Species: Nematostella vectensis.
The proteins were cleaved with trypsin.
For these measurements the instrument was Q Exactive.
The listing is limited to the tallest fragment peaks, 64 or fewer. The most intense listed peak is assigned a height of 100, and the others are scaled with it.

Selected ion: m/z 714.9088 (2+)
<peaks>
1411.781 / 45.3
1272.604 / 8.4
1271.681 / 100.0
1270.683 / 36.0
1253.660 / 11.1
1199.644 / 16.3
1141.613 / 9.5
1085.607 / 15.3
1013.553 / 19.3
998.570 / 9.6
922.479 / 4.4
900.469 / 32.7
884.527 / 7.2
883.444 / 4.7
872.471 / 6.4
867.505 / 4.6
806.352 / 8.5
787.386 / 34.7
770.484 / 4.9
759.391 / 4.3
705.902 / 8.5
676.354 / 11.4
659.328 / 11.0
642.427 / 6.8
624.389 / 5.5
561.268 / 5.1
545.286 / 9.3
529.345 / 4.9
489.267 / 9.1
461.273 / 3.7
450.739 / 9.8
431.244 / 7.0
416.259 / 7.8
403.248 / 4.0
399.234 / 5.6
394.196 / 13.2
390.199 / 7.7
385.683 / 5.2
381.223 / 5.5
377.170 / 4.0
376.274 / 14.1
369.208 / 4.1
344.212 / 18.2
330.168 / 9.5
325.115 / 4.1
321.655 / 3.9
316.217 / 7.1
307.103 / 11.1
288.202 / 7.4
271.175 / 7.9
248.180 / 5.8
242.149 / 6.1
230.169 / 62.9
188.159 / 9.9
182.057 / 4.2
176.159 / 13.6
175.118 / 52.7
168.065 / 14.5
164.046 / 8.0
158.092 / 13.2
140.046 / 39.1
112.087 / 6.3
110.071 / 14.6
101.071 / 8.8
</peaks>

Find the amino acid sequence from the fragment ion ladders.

The precursor's neutral mass is 1427.803 Da, given m/z 714.9088 and charge 2+.

Stepping through the y ions from the C-terminus, beginning from water plus a proton (19.018):
y1 175.118: +156.100 = R
y2 288.202: +113.084 = L/I
y3 416.259: +128.057 = Q
y4 529.345: +113.086 = L/I
y5 642.427: +113.082 = L/I
y6 770.484: +128.057 = Q
y7 884.527: +114.043 = N
y8 998.570: +114.043 = N
y9 1085.607: +87.037 = S
Difference between MH+ and the last y ion: 343.20 = N with the terminal +229.16

b series | from N-terminus | start H+ (1.007):
b1 344.212: +343.205 = N with the terminal +229.16
b2 431.244: +87.032 = S
b3 545.286: +114.042 = N
b4 659.328: +114.042 = N
b5 787.386: +128.058 = Q
b6 900.469: +113.083 = L/I
b7 1013.553: +113.084 = L/I
b8 1141.613: +128.060 = Q
From the final b ion to the full peptide (MH+, water subtracted): 269.19 = a gap that fits L/I + R (order open)

The matched peptide reads (tmt)-NSNNQLIQLR and has a calculated mass of 1427.805 Da. The ladders do not distinguish L from I.

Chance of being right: 99%
Peak assignments:
y1 +R	175.118
y2 +L	288.202
y3 +Q	416.259
y4 +I	529.345
y5 +L	642.427
y6 +Q	770.484
y7 +N	884.527
y8 +N	998.570
y9 +S	1085.607
b1 +(tmt)-N	344.212
b2 +S	431.244
b3 +N	545.286
b4 +N	659.328
b5 +Q	787.386
b6 +L	900.469
b7 +I	1013.553
b8 +Q	1141.613
y1-NH3	158.092
y2-NH3	271.175
y3-NH3	399.234
y7-NH3	867.505
b6-NH3	883.444
a1	316.217
a2	403.248
a5	759.391
a6	872.471
p-H2O++	705.902
immonium Q	101.071
immonium R-NH3	112.087
cleaved tag	230.169